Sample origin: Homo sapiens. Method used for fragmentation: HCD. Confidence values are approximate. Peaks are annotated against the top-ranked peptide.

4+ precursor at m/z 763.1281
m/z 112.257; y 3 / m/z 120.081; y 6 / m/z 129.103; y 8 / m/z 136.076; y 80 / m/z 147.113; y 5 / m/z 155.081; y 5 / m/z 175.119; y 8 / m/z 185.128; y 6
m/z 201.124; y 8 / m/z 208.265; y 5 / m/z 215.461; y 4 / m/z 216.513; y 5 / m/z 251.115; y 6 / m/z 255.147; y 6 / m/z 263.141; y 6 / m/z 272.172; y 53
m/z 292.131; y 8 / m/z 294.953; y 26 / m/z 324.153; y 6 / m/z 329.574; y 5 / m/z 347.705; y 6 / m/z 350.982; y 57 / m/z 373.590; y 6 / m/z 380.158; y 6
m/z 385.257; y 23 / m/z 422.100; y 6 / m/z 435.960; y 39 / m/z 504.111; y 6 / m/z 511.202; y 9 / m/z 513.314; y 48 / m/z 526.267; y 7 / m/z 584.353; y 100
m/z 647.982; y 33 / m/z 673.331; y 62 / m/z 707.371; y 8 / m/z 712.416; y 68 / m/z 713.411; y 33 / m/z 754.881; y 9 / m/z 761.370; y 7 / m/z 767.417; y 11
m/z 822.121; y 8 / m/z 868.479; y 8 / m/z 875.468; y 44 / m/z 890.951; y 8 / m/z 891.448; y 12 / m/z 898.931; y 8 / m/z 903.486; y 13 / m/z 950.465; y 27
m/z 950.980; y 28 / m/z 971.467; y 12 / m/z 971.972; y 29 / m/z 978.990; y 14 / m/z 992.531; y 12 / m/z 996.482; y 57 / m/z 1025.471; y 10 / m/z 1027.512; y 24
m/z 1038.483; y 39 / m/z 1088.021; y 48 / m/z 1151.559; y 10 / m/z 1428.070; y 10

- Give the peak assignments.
  175.119: y1
272.172: y2
385.257: y3
513.314: y4
584.353: y5
712.416: y6
875.468: y7
978.990: y17^2
1027.512: y18^2
201.124: b2
526.267: b5
673.331: b6
996.482: b9
1038.483: b19^2
1088.021: b20^2
255.147: y2-NH3
155.081: int. PG
263.141: int. VY
292.131: int. YQ
324.153: int. PPE
120.081: immonium F
136.076: immonium Y

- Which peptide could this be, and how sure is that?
    VTSTHFPPEPGPPEKTEDEVYQAQLPR 99%

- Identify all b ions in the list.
  b2, b5, b6, b9, b19 and b20.